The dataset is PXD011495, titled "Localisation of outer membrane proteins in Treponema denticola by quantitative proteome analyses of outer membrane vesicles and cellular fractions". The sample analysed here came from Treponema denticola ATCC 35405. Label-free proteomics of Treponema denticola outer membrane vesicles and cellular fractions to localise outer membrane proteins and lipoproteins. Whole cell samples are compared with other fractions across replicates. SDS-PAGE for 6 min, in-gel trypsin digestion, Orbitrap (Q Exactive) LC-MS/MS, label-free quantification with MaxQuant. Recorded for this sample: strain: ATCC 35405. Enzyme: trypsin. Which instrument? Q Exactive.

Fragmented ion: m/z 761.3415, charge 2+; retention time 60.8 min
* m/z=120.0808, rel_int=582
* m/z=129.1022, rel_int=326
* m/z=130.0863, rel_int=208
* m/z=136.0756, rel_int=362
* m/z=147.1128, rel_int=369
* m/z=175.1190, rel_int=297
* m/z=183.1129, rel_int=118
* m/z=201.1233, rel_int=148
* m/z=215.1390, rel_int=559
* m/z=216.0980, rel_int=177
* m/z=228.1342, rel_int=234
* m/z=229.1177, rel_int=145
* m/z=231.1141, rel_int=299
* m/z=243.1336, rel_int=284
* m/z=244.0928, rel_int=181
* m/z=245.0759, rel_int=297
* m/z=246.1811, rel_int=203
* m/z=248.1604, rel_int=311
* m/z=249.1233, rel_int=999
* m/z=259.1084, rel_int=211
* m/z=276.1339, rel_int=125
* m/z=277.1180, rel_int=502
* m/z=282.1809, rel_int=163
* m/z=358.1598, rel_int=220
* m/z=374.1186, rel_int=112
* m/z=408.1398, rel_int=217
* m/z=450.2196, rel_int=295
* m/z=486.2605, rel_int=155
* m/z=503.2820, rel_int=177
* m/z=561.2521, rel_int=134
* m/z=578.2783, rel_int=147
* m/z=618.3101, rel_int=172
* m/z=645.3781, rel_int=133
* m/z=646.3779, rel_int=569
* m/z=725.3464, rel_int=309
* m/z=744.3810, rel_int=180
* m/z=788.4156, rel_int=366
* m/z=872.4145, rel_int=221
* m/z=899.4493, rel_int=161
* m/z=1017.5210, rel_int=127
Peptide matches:
- IEDEYFFQSDTK (almost certain)
Formula: C69H96N14O25
Intensity explained: 43%
Backbone bonds with an ion: 8 of 11
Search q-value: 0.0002
Protein match: Outer membrane protein assembly factor BamA (TDE_2601, Q73JH4)
Peak annotations:
120.0808  imm F
215.1390  a2
147.1128  y1
136.0756  imm Y
129.1022  y1-H2O
248.1604  y2
725.3464  y6
450.2196  y4
243.1336  b2
872.4145  y7
358.1598  b3
408.1398  DEY internal
130.0863  y1-NH3
578.2783  y5
561.2521  y5-NH3
374.1186  EDE internal
Further peaks fit a co-eluting peptide: EFLNTQGLDQEVK (2+), giving y2 246.1811, b2 277.1180, y4 503.2820, y5 618.3101, y7 788.4156, y9 1017.5210